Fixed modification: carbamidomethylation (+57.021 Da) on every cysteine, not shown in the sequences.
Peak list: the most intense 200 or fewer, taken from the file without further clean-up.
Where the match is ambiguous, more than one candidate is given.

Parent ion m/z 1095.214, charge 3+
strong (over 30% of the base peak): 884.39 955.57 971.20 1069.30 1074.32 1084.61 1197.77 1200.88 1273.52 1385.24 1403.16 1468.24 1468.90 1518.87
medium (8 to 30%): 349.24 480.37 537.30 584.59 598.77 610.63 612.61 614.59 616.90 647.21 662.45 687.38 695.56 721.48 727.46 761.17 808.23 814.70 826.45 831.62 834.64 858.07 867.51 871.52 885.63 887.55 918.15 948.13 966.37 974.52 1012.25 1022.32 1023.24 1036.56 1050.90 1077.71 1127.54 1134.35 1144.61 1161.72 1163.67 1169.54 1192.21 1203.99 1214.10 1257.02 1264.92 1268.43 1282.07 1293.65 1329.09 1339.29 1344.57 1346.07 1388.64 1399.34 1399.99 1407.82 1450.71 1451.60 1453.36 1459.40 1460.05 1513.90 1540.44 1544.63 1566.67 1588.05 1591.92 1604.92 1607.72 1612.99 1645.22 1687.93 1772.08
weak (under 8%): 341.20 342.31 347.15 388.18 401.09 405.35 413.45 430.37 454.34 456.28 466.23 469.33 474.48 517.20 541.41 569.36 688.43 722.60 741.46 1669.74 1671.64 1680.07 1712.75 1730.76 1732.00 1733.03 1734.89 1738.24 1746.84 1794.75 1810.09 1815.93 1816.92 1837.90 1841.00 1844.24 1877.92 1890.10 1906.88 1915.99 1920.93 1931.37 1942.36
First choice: ATNALKESNGLIDSVTDDEILEAYQLMTTK (probable, 90%)
Molecular formula: C140H231N35O53S
Intensity explained: 27%
Backbone bonds with an ion: 11 of 29
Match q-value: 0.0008
Protein: Threonine synthase (thrC, A0A0H3KG89)
Protein positions: 252-281
Taxon: Staphylococcus aureus
Measured neutral mass: 3282.620 Da
Residues the ladder does not order: A1-I12, D13-V15, D17-I20, Q25-L26, T29-K30
Peak annotations:
349.24 → y3
480.37 → y4
721.48 → y6
884.39 → y7
955.57 → y8
1084.61 → y9
1197.77 → y10
1669.74 → y14
1036.56 → y18^2+
1513.90 → b15
808.23 → b16^2+
1200.88 → b23^2+
1282.07 → b24^2+
1403.16 → b26^2+
1468.24 → b27^2+
1518.87 → b28^2+
867.51 → y7-NH3
341.20 → b4-NH3
454.34 → b5-NH3
1459.40 → b27-H2O^2+
722.60 → y6 M+1

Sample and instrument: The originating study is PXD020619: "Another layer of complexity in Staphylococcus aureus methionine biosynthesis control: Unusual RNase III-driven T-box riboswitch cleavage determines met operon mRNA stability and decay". The sample was taken from Staphylococcus aureus subsp. aureus str. Newman. Recorded for this sample: strain: Newman; material: cells; medium: chemically defined medium without methionine; treatment: methionine addition after methionine deprivation; dose: 10 mM methionine. Peptides were produced with trypsin as the protease. MS2 resolution: low (0.5 m/z tolerance).